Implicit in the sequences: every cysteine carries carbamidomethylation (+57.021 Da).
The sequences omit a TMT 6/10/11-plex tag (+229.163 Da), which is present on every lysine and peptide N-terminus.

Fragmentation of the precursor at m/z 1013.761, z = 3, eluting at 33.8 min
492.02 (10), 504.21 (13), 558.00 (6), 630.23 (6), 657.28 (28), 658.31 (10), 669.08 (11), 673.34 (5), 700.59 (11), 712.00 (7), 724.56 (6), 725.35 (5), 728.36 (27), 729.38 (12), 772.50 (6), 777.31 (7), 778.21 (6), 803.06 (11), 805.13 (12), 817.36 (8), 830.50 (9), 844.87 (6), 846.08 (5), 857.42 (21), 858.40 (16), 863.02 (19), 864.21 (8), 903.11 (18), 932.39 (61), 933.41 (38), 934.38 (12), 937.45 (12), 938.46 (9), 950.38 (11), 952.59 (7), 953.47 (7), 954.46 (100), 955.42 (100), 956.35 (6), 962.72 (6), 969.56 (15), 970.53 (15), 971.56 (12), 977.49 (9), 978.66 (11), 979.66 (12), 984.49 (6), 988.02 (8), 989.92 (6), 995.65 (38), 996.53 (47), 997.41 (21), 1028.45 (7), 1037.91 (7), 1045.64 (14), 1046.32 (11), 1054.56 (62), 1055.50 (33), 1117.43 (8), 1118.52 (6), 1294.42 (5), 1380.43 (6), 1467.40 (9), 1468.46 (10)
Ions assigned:
  504.21 y5
  777.31 y8
  937.45 y9
  1380.43 y14
  1467.40 y15
  803.06 y16^2
  1054.56 y22^2
  673.34 b6
  817.36 b8
  932.39 b9
  1117.43 b11
  830.50 b17^2
  988.02 b21^2
  1045.64 y22-18^2
  938.46 y9 M+1
  1118.52 b11 M+1
  1468.46 y15 M+1
Proposed sequence: GSGGGQGSN[Deamidated]GQGSSSHSSGGNQCSGEGQGSR (0.90)
Modified residues: deamidation on N9 | Formula: C109[13C]4H180N43[15N]O53S | Intensity explained: 24% | Cleavages seen: 11 of 30 | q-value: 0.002 | Source protein: Insulin receptor substrate 4 (IRS4, O14654) | Position in protein: 500-530 | Observed mass: 3038.261 Da | Residues the ladder does not order: G1-Q6, G7-S8, G10-Q11, G12-S15, S18-N21, S24-E26, G27-R31

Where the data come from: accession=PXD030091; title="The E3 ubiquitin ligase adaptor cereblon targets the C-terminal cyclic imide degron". The study's record names Homo sapiens and Bos taurus. The sample: strain: HEK293T; material: cells. Proteins were digested with trypsin. These are CID spectra acquired on Orbitrap Fusion Lumos. Low-resolution MS/MS; allow 0.5 m/z on fragment masses.